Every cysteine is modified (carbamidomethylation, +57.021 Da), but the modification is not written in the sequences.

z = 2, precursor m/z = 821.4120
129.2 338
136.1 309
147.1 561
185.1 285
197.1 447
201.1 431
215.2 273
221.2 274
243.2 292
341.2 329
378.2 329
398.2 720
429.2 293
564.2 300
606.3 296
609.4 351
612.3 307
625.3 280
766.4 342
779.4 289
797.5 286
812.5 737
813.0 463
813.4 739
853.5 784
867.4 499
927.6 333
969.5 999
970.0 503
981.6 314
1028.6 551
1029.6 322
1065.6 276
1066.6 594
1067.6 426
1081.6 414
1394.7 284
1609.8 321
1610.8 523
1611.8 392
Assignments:
147.1  y1 +K
779.4  y7
129.2  y1-H2O
1394.7  y12-H2O
812.5  p-H2O++
136.1  imm. Y
Peptide matches:
#1 KTDYELLEFNANGK | about even
Measured neutral mass: 1640.809 Da

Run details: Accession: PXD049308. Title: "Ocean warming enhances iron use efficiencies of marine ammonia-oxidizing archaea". The biological source of the sample is Nitrosopumilus maritimus SCM1. Experimental condition: strain: SCM1; material: whole cells; medium: trace metal clean medium with 1 mM ammonia. The enzyme used for digestion was trypsin. Acquisition instrument: Orbitrap Fusion. Fragment tolerance: 0.5 m/z.